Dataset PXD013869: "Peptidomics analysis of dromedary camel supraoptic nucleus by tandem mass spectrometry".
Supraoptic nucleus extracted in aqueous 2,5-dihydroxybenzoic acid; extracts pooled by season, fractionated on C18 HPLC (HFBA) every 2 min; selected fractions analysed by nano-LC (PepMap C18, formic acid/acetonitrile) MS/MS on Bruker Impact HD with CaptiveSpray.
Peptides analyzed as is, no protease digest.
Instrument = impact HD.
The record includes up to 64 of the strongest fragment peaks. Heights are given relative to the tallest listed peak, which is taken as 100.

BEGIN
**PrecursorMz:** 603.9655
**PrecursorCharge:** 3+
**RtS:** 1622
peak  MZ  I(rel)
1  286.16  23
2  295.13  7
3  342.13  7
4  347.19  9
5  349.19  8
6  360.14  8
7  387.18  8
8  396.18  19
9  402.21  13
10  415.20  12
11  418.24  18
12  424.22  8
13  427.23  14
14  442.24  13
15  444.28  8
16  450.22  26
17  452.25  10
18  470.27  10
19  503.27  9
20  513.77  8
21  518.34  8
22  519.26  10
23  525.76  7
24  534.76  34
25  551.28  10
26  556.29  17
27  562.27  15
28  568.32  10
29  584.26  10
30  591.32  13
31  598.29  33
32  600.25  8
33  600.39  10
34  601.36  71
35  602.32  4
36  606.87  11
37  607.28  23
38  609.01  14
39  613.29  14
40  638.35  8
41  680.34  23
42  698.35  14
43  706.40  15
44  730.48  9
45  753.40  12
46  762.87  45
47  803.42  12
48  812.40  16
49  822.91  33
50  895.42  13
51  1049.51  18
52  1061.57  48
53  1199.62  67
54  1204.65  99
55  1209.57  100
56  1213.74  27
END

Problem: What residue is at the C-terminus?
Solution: Phenylalanine, i.e. F.

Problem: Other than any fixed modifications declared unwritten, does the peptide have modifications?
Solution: No, none.

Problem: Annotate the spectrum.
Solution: 762.87 [y13++], 822.91 [b14++], 598.29 [parent-NH3+++], 286.16 [b2+], 396.18 [y3+], 812.40 [y14++], 698.35 [y12++], 895.42 [y8+], 415.20 [b3+], 295.13 [y2+]

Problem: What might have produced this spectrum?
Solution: WVESREKQAKGDTEF
Conf.: very high
Other possibilities: -

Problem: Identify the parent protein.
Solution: Calcyclin-binding protein (Cadr_000024349, A0A5N4CNY0), residues 216 to 230.

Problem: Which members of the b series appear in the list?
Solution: b2, b3 and b14.

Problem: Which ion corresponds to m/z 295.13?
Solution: The peak at m/z 295.13 is y2+: the last 2 residues (EF), charge 1+.